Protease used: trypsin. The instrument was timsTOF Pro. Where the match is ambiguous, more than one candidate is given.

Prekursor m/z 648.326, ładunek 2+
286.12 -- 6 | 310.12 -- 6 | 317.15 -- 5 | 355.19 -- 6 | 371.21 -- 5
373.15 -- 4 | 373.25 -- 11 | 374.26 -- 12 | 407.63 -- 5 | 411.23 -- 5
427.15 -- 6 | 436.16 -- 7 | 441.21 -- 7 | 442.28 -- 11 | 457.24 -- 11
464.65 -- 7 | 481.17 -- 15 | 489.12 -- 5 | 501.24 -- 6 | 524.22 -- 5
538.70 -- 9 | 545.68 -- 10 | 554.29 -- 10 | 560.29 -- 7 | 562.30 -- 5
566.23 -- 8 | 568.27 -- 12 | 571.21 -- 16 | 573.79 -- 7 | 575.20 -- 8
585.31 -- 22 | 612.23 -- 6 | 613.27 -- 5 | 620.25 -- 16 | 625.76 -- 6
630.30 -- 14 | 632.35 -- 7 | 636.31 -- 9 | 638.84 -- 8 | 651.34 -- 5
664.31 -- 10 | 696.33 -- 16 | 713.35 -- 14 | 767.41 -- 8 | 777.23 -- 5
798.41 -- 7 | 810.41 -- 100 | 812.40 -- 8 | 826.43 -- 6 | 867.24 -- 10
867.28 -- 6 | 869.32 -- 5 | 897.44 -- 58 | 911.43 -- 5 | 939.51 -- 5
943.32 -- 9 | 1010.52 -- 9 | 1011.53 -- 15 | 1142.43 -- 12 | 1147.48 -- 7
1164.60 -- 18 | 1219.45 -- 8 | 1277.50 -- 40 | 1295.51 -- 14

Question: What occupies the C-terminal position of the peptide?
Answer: Lysine [K].

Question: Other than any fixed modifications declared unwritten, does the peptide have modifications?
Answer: The answer is no.

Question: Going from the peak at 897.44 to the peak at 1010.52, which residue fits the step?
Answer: The step is 113.08; leucine or isoleucine (L/I) has residue mass 113.08 and matches it.

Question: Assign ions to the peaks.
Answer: [(286.12, "b_3"), (355.19, "int(GPLS)"), (441.21, "int(SPQQ)"), (457.24, "y_3"), (501.24, "int(PQQF)"), (554.29, "y_9++"), (568.27, "y_4-NH3"), (573.79, "y_10-H2O++"), (585.31, "y_4"), (651.34, "int(PLSPQQ)"), (664.31, "int(PQQFY)"), (696.33, "y_5-NH3"), (713.35, "y_5"), (810.41, "y_6"), (897.44, "y_7"), (1010.52, "y_8"), (1164.60, "y_10")]

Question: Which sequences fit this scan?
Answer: {"MGPLSPQQFYK": "very high"}

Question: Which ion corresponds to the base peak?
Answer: m/z 810.41 is labelled y_6, which refers to the last 6 residues (PQQFYK), charge 1+.

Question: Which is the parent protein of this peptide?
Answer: Bleomycin hydrolase (LOC110507537, A0A8C7UX46, Oncorhynchus mykiss), residues 256 to 266 (shared; other genes: 10).